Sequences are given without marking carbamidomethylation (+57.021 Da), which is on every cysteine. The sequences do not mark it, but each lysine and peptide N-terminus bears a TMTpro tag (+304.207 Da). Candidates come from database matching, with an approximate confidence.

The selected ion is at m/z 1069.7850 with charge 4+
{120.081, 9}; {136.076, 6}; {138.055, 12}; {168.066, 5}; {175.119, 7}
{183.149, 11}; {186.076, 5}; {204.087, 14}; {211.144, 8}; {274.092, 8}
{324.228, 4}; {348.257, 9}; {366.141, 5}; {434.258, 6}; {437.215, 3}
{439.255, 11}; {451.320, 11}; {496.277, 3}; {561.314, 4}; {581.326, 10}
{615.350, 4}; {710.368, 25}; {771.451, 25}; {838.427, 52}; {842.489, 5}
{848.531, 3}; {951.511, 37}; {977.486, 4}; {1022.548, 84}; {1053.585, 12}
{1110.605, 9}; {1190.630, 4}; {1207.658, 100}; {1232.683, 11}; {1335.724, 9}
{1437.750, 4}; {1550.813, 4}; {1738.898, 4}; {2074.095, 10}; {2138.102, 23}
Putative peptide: EFEQLAPILDGFSLMTYDYSTSQQPGPNAPLSWIR - firm, 99%
Mods: only the fixed ones; Molecular formula: C189[13C]7H292N44[15N]2O59S; Calculated monoisotopic mass: 4275.1159 Da; Mass error: -1.2 ppm; Matched intensity: 80%; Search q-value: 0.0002; Protein: Chitinase domain-containing protein 1 (Chid1, A0JPQ9); Protein's organism: Rattus norvegicus
Fragment matches: 120.081 imm. F; 136.076 imm. Y; 175.119 y1; 183.149 internal PI-CO; 211.144 internal PI; 324.228 internal PIL; 434.258 b1; 437.215 internal PGPNA; 439.255 internal PILD; 496.277 internal PILDG; 561.314 y4; 581.326 b2; 710.368 b3; 771.451 y6; 838.427 b4; 842.489 y7; 951.511 b5; 1022.548 b6; 1053.585 y9; 1110.605 y10; 1190.630 y11-NH3; 1207.658 y11; 1232.683 b8; 1335.724 y12; 1550.813 y14; 1738.898 y16

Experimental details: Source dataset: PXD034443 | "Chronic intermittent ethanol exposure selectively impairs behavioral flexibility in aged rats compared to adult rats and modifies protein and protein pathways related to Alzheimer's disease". In terms of species, the sample is from Rattus norvegicus. Conditions of this sample: material: hippocampus; time: aged (70 weeks old at start); tmt mix: ethanol gavage and water gavage rats; fraction: 9. The proteins were cleaved with trypsin. Spectrometer: Q Exactive HF.